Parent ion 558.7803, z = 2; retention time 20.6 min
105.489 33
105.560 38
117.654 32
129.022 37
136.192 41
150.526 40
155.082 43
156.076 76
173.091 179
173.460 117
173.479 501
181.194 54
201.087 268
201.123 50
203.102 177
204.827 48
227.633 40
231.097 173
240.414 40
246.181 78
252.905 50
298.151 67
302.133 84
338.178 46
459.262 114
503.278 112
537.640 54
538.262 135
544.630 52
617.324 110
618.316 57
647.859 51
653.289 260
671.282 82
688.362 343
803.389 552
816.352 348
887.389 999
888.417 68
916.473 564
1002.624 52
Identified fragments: [(246.181, "y2 +VK"), (503.278, "y5 +AAD"), (617.324, "y6 +N"), (688.362, "y7 +A"), (803.389, "y8 +D"), (916.473, "y9 +L"), (201.087, "b2 +AE"), (173.091, "a2")]
First choice: AELDANAADVK
ID confidence: 99%
Other possibilities: nothing close
Modified residues: none | Molecular formula: C46H77N13O19 | Bond coverage: 6 of 10 | Source protein: 5-methyltetrahydropteroyltriglutamate--homocysteine S-methyltransferase (met26, B6K226) | Location: 426-436 | Protein's organism: Schizosaccharomyces japonicus

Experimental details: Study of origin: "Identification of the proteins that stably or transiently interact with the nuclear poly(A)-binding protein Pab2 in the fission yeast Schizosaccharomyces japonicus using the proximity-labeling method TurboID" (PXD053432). Material from Schizosaccharomyces japonicus was analysed. The sample was digested using trypsin. The instrument in this experiment was Orbitrap Fusion; ions were fragmented by HCD.